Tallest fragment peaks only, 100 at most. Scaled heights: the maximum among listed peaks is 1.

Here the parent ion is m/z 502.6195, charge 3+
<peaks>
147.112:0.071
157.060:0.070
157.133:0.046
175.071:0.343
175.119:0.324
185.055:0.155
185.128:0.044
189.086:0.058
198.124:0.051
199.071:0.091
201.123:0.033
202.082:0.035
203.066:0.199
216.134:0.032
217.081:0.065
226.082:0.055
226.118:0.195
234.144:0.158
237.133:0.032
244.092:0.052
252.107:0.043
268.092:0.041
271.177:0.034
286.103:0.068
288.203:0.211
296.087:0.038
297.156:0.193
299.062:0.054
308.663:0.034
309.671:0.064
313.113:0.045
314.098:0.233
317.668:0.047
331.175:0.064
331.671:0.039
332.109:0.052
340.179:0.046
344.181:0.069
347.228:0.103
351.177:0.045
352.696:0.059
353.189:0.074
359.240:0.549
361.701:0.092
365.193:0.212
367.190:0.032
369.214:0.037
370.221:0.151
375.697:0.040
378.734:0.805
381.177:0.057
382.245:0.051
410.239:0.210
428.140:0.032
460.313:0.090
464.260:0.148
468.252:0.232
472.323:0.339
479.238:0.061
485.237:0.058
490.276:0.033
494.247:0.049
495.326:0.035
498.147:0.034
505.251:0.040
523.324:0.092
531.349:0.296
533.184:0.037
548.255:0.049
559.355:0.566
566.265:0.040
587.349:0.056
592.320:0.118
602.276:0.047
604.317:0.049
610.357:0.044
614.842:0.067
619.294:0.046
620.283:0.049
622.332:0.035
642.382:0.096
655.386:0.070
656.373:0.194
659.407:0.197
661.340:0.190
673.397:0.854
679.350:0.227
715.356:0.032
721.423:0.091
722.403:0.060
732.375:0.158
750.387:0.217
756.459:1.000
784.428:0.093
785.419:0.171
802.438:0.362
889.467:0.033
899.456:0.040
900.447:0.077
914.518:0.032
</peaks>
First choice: LNHVQSAPQALLSK
Probability correct: 99%
PTMs: none
Calculated mass: 1504.8362 Da
Error: +0.3 ppm
Explained intensity: 39%
Cleavages seen: 11 of 13
Order not shown by the fragments: L1-H3
Fragment matches: y1 (147.112) | y2 (234.144) | y3 (347.228) | y4 (460.313) | y5 (531.349) | y6 (659.407) | y7 (756.459) | y7²⁺ (378.734) | b3 (365.193) | b4 (464.260) | b5 (592.320) | b6 (679.350) | b6²⁺ (340.179) | b7 (750.387) | b7²⁺ (375.697) | y2-H2O (216.134) | y6-NH3 (642.382) | y7-NH3²⁺ (370.221) | b6-H2O (661.340) | b6-H2O²⁺ (331.175) | b7-H2O (732.375) | internal APQ (297.156) | internal NHV (351.177) | internal PQAL (410.239) | internal NHVQ (479.238) | internal PQALL (523.324) | internal PQALLS (610.357)

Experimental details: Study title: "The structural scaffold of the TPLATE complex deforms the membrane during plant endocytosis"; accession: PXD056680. Species: Arabidopsis thaliana. Digestion of the proteins employed trypsin.